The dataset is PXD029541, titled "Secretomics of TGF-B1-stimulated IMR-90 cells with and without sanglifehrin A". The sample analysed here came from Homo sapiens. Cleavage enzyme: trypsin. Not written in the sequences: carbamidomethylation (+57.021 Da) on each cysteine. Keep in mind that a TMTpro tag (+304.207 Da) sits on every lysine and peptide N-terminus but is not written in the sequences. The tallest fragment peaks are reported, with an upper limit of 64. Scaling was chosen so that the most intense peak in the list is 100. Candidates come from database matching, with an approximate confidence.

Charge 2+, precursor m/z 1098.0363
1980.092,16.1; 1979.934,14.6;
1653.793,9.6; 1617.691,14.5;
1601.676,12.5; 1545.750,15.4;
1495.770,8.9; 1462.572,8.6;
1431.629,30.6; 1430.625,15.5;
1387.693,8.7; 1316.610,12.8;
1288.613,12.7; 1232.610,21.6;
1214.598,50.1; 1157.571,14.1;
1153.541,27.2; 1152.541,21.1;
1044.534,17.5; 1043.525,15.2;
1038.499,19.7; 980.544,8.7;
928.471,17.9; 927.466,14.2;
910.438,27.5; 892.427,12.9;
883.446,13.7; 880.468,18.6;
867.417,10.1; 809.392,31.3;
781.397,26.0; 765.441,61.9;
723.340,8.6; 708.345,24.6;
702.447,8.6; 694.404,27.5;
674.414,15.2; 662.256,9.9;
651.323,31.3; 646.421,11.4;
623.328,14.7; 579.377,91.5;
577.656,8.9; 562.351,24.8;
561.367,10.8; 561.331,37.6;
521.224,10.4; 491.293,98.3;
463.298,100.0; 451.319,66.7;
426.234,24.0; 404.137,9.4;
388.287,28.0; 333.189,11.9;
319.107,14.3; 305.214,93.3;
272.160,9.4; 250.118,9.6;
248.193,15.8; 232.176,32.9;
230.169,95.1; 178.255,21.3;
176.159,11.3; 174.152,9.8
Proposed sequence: WCGTTQNYDADQK [0.99]
Theoretical neutral mass: 2194.0610 Da | Cleavages seen: 12 of 12 | Protein match: Fibronectin (FN1, P02751)
Annotated peaks: y1 451.319 | y2 579.377 | y3 694.404 | y4 765.441 | y5 880.468 | y6 1043.525 | y7 1157.571 | b1 491.293 | b2 651.323 | b3 708.345 | b4 809.392 | b5 910.438 | b6 1038.499 | b7 1152.541 | b9 1430.625 | y2-H2O 561.367 | y2-NH3 562.351 | b5-H2O 892.427 | a1 463.298 | a2 623.328 | a4 781.397 | int. CGT 319.107 | intact tag 305.214 | y6 13C 1044.534 | b7 13C 1153.541